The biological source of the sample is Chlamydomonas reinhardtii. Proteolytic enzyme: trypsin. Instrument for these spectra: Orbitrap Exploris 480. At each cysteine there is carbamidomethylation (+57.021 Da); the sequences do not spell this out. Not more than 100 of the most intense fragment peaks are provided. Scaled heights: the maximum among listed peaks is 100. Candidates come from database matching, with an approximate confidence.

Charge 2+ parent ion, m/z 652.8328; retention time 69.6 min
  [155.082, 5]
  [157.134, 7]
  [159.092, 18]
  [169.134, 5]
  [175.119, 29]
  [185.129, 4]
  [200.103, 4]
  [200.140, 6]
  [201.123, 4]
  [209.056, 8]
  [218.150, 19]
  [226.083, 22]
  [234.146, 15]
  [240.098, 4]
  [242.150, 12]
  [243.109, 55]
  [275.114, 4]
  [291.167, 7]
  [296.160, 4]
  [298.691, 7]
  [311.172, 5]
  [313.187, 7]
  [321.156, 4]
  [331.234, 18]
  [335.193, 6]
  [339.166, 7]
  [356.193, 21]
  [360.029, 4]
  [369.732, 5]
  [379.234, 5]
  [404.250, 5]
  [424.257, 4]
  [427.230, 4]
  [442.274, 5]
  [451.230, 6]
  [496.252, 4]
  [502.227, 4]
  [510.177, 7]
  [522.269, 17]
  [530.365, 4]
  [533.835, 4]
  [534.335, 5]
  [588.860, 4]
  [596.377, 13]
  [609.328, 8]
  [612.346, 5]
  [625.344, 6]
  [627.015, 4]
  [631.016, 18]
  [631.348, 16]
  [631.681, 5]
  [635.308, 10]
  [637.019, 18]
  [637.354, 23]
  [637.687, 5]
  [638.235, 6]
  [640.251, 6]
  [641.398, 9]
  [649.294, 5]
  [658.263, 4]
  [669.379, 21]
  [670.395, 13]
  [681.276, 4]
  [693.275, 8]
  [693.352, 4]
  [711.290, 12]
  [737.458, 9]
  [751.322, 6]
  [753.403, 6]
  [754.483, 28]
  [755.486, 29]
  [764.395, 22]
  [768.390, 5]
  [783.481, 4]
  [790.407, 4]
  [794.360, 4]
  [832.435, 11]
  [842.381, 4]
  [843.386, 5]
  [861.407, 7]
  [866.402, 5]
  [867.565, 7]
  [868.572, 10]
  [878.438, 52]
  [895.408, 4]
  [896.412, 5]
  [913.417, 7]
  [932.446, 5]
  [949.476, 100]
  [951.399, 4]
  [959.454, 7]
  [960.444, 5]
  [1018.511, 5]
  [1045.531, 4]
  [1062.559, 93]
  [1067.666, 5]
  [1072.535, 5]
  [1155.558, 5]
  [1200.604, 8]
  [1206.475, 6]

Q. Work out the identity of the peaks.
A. int LA-CO 157.134 | y1 175.119 | int LA 185.129 | b2-NH3 226.083 | int QL 242.150 | b2 243.109 | int QLA 313.187 | b3-NH3 339.166 | b3 356.193 | b4 427.230 | y3 451.230 | y4 522.269 | y6 764.395 | y7-NH3 861.407 | y7 878.438 | y8-NH3 932.446 | y8 949.476 | y9-NH3 1045.531 | y9 1062.559

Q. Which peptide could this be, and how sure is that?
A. NQLANLEAFER
Match confidence: 99%

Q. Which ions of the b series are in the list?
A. b2, b3 and b4.

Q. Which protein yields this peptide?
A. Glucosidase 2 subunit beta (CHLRE_17g725350v5, A0A2K3CQK9), residues 572 to 582.

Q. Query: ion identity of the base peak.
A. It is y8 at m/z 949.476: the last 8 residues (ANLEAFER), charge 1+.

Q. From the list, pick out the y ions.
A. y1, y3, y4, y6, y7, y8 and y9.